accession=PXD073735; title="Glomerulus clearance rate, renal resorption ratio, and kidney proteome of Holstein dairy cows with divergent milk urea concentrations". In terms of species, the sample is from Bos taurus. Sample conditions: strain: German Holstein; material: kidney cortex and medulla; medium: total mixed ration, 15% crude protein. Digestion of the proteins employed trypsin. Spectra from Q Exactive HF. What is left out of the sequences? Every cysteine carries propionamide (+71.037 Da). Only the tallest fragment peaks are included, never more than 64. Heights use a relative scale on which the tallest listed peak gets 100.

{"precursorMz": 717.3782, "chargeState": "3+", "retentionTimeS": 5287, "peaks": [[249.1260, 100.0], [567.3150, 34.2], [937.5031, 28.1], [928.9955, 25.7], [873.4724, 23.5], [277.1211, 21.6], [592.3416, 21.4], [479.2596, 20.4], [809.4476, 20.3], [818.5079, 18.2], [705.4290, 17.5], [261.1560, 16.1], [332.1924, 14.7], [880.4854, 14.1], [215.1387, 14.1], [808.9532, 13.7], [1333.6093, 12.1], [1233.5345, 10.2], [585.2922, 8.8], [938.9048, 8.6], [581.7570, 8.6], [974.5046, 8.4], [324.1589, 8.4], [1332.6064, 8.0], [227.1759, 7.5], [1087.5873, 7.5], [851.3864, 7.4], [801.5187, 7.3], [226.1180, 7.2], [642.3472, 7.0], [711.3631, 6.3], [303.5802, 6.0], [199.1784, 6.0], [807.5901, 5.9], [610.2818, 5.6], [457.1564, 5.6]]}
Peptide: M[+31.9898]LQEDELRDAVLLLFANK
Match probability: 85%
Modified residues: dioxidation on M1
Formula: C94H156N24O31S
Calculated mass: 2149.1089 Da
Bond coverage: 11 of 17
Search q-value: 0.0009
From protein: ADP-ribosylation factor 4 (ARF4, Q3SZF2)
Precursor neutral mass: 2149.113 Da
Stretches of unproven order: M1-L2, D5-D9, N17-K18
Peak assignments: LL-28 internal (199.1784) | LL internal (227.1759) | a2 (249.1260) | y2 (261.1560) | b2 (277.1211) | y3 (332.1924) | y4 (479.2596) | b9^2 (581.7570) | y5 (592.3416) | y6 (705.4290) | y14^2 (808.9532) | y14^2 M+1 (809.4476) | y7 (818.5079) | y15^2 (873.4724) | y16-17^2 (928.9955) | y16^2 (937.5031) | b10 (1233.5345) | b11 (1332.6064) | b11 M+1 (1333.6093)